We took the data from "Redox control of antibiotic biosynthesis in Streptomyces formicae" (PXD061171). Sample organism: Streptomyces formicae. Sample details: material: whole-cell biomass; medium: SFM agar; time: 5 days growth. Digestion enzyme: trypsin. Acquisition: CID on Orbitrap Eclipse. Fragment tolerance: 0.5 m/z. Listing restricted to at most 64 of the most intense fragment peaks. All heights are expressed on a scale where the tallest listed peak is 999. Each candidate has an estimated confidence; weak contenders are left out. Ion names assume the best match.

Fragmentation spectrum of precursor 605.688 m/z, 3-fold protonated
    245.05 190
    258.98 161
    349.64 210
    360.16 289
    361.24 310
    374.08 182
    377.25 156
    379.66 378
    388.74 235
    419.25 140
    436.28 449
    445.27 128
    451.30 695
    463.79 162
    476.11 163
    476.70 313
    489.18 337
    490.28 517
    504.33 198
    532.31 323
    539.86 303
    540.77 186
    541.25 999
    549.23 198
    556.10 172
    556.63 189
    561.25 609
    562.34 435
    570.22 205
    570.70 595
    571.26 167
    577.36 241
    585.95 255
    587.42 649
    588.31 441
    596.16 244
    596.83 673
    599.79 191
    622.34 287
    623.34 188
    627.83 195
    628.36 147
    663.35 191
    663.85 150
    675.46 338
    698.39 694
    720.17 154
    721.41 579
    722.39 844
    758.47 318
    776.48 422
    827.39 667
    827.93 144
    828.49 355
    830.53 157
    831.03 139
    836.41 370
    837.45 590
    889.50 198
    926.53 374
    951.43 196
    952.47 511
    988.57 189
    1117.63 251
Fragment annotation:
360.16,y3-NH3
377.25,y3
463.79,y8²⁺
490.28,y4
561.25,y5
570.70,y10²⁺
599.79,precursor-H2O³⁺
628.36,b9²⁺
663.35,b10²⁺
675.46,b4
698.39,y6
720.17,b11²⁺
758.47,b5-H2O
776.48,b5
827.39,y7
889.50,b6
926.53,y8
988.57,b7
1117.63,b8
Possible peptides:
1. [TMTpro]-SGLITLVEHALMAR (99%)
Mods: a TMTpro tag on the N-terminus
Formula: C74[13C]7H140N20[15N]2O22S
Cleavages seen: 8 of 13